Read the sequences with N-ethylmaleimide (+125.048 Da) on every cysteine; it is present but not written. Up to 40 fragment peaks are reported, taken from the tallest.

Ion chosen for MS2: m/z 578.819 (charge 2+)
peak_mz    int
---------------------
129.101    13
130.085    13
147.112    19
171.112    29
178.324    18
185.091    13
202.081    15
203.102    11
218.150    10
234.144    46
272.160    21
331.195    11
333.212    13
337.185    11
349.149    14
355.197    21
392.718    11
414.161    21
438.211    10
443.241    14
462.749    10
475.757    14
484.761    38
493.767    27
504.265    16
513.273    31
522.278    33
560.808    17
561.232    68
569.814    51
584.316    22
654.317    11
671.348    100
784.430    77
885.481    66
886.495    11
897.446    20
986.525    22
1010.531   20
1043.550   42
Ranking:
1) LGTTLSNHVSK, 99%
Formula: C49H85N15O17
Intensity explained: 77%
Bond coverage: 9 of 10
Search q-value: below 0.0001
Measured neutral mass: 1155.623 Da
Peptide ends: one end was not made by the enzyme
Ions assigned:
ion	m/z
y6	671.348
y7	784.430
y8	885.481
parent-H2O^2	569.814
y2	234.144
y10	1043.550
y9-H2O^2	484.761
y10^2	522.278
y10-H2O^2	513.273
b2	171.112
y9^2	493.767
y9	986.525
y5	584.316
b4-H2O	355.197
b3	272.160
b10	1010.531
y1	147.112
internal-SN	202.081
y8^2	443.241
y1-NH3	130.085
internal-TT-H2O	185.091
y3	333.212
y1-H2O	129.101
y6-NH3	654.317
y7^2	392.718
internal-TT	203.102
internal-SNHV	438.211

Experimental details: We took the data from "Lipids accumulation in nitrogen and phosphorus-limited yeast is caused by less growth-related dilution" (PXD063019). The study's record names Yarrowia lipolytica and Rhodotorula toruloides. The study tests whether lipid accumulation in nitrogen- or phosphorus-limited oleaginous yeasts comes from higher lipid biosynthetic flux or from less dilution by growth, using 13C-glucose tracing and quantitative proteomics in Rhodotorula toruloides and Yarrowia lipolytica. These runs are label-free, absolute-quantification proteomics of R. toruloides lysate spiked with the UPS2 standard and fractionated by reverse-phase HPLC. Recorded for this sample: strain: IFO0880; material: cells; method: label-free data-dependent acquisition, Orbitrap Fusion Lumos. Proteins were proteolysed with trypsin. Fragmented by HCD.